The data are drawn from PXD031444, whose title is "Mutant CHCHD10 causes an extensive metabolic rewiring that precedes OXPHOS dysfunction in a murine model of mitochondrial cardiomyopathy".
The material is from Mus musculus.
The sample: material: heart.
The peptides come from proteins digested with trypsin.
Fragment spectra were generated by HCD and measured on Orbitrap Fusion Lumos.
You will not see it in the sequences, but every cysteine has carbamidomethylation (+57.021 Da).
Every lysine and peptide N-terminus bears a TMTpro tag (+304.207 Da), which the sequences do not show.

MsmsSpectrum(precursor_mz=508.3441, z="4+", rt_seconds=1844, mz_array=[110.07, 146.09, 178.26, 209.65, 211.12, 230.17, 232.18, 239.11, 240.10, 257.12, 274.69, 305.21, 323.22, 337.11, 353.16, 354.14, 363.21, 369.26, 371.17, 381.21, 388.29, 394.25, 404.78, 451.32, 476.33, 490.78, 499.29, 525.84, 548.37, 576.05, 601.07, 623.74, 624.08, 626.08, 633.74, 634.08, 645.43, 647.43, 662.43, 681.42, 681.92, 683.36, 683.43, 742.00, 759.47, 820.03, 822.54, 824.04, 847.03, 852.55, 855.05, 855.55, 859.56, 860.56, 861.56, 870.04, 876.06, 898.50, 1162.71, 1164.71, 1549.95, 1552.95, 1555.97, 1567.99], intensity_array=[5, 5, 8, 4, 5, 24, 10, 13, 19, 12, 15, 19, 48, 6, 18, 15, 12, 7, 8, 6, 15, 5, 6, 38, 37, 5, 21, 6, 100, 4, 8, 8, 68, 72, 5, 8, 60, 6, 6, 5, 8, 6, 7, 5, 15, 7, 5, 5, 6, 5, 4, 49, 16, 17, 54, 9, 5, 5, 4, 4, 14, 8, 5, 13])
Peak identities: y1 +K (451.32), y2 +P (548.37), y2^2+ (274.69), y6^2+ (647.43), b1^2+ +K (369.26), b2^2+ +A (404.78), b4^2+ +LE (525.84), b5^2+ +K (742.00), intact tag (305.21)
Candidates, best first:
1. KALEKPK (99%)
Modified residues: only the fixed ones; Chemical formula: C69[13C]28H168N14[15N]8O22; Precursor mass error: +3.3 ppm; Explained intensity: 20%; Bond coverage: 5 of 6; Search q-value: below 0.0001; Protein: Titin (Ttn, A2ASS6); Organism: Mus musculus; Precursor neutral mass: 2029.347 Da; Residues the ladder does not order: L3-E4